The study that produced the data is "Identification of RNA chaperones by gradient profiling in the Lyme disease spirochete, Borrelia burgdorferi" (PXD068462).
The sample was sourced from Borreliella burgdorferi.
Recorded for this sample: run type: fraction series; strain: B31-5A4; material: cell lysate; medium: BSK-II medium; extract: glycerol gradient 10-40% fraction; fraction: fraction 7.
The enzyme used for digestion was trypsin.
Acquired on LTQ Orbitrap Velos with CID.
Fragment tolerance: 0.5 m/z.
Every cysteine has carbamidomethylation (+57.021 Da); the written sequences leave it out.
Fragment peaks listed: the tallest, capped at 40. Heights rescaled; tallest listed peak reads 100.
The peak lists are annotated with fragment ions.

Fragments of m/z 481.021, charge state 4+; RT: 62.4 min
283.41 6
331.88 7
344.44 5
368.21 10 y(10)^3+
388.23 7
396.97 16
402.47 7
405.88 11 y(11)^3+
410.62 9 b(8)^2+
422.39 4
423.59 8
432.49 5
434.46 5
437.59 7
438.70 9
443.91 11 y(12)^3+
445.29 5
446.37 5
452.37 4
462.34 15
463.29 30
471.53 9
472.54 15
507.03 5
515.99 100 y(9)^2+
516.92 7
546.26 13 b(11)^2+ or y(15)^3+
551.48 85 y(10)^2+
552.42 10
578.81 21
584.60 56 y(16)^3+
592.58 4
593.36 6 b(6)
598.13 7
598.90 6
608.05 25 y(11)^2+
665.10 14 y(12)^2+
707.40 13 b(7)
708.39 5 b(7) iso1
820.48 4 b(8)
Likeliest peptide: GIDHAVNLAAEKIRQSAK (confidence 0.99)
Chemical formula: C82H141N27O26; Calculated mass: 1920.0541 Da; Backbone bonds with an ion: 5 of 17; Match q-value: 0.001; Measured neutral mass: 1920.055 Da